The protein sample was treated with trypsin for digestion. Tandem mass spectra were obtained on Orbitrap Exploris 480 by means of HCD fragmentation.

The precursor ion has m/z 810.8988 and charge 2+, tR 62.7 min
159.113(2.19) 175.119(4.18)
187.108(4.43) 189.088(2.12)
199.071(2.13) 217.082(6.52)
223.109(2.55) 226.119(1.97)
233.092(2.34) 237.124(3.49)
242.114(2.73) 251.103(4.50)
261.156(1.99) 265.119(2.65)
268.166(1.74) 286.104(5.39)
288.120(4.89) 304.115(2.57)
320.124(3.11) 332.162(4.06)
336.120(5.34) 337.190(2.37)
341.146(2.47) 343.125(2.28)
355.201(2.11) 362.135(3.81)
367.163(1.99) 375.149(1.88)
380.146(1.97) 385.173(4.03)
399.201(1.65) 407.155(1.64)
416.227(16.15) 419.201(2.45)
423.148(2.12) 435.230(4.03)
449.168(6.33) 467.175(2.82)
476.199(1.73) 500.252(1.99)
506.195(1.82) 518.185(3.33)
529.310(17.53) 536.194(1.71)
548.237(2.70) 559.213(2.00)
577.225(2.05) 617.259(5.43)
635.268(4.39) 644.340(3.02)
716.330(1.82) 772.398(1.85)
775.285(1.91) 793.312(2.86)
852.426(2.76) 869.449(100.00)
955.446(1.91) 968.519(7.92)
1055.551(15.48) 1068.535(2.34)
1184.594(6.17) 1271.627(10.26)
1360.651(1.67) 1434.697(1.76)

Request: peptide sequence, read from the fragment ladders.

With a charge of 2+, the precursor at m/z 810.8988 amounts to 1619.783 Da as a neutral molecule.

y ions in order from the C-terminus, measured from water plus a proton (19.018):
y1 175.119: +156.101 = R
y(n) 416.227: +241.108 = an unread stretch
y(n) 529.310: +113.083 = L/I
y(n) 644.340: +115.030 = D
y(n) 772.398: +128.058 = Q
y(n) 869.449: +97.051 = P
y(n) 968.519: +99.070 = V
y(n) 1055.551: +87.032 = S
y(n) 1184.594: +129.043 = E
y(n) 1271.627: +87.033 = S
y(n) 1434.697: +163.070 = Y
Going from the last y ion to the whole peptide (MH+): 186.09 = a gap that fits W, or S + V (order open)

Putting the steps together: (186.09 Da)YSESVPQDL(241.108 Da)R. This is not a full sequence. Leu and Ile weigh the same, so both are written L.

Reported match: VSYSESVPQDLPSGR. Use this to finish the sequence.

186.09 = VS (calculated 186.100)
241.108 = PSG (calculated 241.106)
Total: 1619.779 Da calculated, 1619.783 Da from the precursor.

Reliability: 0.99
Explained peaks:
y8	869.449
y5	529.310
y4	416.227
y10	1055.551
y12	1271.627
y9	968.519
internal SE	217.082
y11	1184.594
internal SES-H2O	286.104
internal SY	251.103
b2	187.108
b6-H2O	635.268
y1	175.119
b3-H2O	332.162
y8 2+	435.230
internal YSE-H2O	362.135
y6	644.340
y8-NH3	852.426
internal PSG	242.114
b5-H2O	548.237
internal SES	304.115
internal SY-CO	223.109
internal PQD	341.146
internal SY-H2O	233.092
a2	159.113
internal SE-H2O	199.071
internal SE-CO	189.088
internal LPSG	355.201
internal YSE	380.146
internal PQ	226.119
y7	772.398
y13	1434.697
y4-NH3	399.201